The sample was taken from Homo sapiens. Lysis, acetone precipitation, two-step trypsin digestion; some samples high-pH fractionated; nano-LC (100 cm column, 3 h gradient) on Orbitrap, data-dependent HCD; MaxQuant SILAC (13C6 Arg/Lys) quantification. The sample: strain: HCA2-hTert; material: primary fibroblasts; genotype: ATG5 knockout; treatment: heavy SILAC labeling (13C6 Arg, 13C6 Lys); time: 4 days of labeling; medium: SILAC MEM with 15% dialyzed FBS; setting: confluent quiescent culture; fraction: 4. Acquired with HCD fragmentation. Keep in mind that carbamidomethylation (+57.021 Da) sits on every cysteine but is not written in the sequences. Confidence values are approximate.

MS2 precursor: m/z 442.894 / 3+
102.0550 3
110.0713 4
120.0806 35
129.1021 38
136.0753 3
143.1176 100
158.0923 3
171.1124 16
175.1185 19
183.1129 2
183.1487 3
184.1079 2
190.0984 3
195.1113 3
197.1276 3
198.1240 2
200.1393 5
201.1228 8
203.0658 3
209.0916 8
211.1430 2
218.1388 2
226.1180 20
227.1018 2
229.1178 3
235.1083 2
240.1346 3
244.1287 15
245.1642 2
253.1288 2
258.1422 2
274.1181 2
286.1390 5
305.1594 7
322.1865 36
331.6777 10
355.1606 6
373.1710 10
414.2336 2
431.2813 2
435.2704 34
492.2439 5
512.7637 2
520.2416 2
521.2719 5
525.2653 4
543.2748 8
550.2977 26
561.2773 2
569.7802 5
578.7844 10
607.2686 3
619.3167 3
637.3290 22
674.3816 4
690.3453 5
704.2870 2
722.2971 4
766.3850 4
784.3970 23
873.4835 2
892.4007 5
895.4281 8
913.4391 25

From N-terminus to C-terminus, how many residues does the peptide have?
Residue count: 11.

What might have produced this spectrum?
GLDKEFSDIFR (confident)

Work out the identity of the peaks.
102.0550 -> E immonium, 120.0806 -> F immonium, 143.1176 -> a2+, 158.0923 -> y1-NH3+, 171.1124 -> b2+, 175.1185 -> y1+, 201.1228 -> internal-LD-CO, 203.0658 -> internal-SD, 218.1388 -> y3++, 229.1178 -> internal-LD, 235.1083 -> internal-FS, 244.1287 -> internal-DK, 258.1422 -> a3+, 286.1390 -> b3+, 305.1594 -> y2-NH3+, 322.1865 -> y2+, 355.1606 -> internal-DKE-H2O, 373.1710 -> internal-DKE, 414.2336 -> b4+, 435.2704 -> y3+, 492.2439 -> internal-KEFS, 520.2416 -> internal-DKEF, 521.2719 -> y8++, 525.2653 -> b5-H2O+, 543.2748 -> b5+, 550.2977 -> y4+, 569.7802 -> y9-H2O++, 578.7844 -> y9++, 619.3167 -> y5-H2O+, 637.3290 -> y5+, 690.3453 -> b6+, 766.3850 -> y6-H2O+, 784.3970 -> y6+, 892.4007 -> b8+, 895.4281 -> y7-H2O+, 913.4391 -> y7+

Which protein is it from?
Vesicle-fusing ATPase (NSF, P46459), residues 222 to 232.

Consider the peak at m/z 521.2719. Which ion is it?
m/z 521.2719 is labelled y8++, which refers to the last 8 residues (KEFSDIFR), charge 2+.

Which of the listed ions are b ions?
b2, b3, b4, b5, b6 and b8.